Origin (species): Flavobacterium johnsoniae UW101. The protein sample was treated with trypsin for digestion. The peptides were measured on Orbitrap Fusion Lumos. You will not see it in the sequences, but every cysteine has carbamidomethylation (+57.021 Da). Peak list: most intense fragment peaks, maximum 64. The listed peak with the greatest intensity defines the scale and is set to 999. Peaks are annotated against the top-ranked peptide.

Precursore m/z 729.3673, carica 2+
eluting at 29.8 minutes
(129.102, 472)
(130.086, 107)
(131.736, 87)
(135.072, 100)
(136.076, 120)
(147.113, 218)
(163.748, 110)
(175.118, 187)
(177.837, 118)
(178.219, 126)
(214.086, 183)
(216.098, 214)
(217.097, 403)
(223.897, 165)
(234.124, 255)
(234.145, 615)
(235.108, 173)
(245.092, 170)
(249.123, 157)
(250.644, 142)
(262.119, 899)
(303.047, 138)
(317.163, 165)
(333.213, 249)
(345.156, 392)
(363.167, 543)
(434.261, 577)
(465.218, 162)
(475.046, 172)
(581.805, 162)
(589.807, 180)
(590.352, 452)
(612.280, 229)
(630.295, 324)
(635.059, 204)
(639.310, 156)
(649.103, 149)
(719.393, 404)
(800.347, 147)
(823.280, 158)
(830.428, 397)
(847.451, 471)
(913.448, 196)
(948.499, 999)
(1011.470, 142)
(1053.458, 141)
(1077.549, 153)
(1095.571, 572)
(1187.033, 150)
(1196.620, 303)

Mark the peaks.
- 147.113: y(1)+ +K
- 234.145: y(2)+ +S
- 333.213: y(3)+ +V
- 434.261: y(4)+ +T
- 590.352: y(6)+ +GV
- 719.393: y(7)+ +E
- 847.451: y(8)+ +Q
- 948.499: y(9)+ +T
- 1095.571: y(10)+ +F
- 1196.620: y(11)+ +T
- 262.119: b(2)+ +FN
- 363.167: b(3)+ +T
- 129.102: y(1)-H2O+
- 130.086: y(1)-NH3+
- 830.428: y(8)-NH3+
- 1077.549: y(10)-H2O+
- 589.807: y(11)-H2O++
- 245.092: b(2)-NH3+
- 345.156: b(3)-H2O+
- 234.124: a(2)+
- 216.098: internal NT
- 249.123: internal TF

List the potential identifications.
FNTFTQEGVTVSK
ID confidence: firm

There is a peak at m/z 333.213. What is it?
Peak m/z 333.213 -> y(3)+: the last 3 residues (VSK), charge 1+.

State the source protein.
Hypothetical lipoprotein (Fjoh_0405, A5FMX3), residues 54 to 66.

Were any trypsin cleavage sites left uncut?
There are none.

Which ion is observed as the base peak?
mz=948.499; ion=y(9)+; description=the last 9 residues (TQEGVTVSK), charge 1+